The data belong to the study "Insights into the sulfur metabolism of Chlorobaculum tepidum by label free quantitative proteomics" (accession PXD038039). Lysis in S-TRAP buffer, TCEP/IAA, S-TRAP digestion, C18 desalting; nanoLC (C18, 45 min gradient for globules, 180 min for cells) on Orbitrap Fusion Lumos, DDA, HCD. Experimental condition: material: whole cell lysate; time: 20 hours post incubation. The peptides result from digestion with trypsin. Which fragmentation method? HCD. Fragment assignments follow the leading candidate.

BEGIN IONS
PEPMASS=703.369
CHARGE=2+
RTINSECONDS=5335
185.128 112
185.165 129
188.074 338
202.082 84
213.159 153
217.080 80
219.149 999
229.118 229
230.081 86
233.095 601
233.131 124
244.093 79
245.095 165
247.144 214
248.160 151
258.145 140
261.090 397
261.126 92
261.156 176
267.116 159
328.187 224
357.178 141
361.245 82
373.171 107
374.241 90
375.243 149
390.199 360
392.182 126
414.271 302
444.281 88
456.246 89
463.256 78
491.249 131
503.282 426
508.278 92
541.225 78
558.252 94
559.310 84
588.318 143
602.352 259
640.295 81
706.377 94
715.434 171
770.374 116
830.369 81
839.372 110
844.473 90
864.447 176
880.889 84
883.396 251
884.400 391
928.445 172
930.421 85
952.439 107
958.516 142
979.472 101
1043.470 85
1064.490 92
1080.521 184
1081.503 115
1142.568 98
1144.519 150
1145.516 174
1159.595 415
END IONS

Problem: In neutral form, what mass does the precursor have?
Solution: Take the m/z, subtract 1.00728, multiply what remains by 2, and you get 1404.723 Da.

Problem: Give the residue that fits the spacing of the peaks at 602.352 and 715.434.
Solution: Observed difference: 113.082. Matching residue: leucine or isoleucine (L/I). Residue mass: 113.084.

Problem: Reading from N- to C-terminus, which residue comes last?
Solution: Lysine, symbol K.

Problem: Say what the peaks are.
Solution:
y3 +NEK	390.199
y4 +I	503.282
y5 +V	602.352
y6 +L	715.434
y7 +E	844.473
y8 +N	958.516
y10 +SN	1159.595
b2 +FV	247.144
y2-H2O	258.145
y3-NH3	373.171
y10-NH3	1142.568
a2	219.149
internal NEL	357.178
internal NELV	456.246

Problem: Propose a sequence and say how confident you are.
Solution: FVSNNELVINEK
Estimated confidence: near certain, 99%
Next best: none in contention
Probable co-eluting peptide: METDGTFDM[Oxidation]ITK/2 at m/z 702.80, with y2 248.160, b2 261.090, y3 361.245, y4 508.278, y6 770.374, y8 928.445, y9 1043.470, y10 1144.519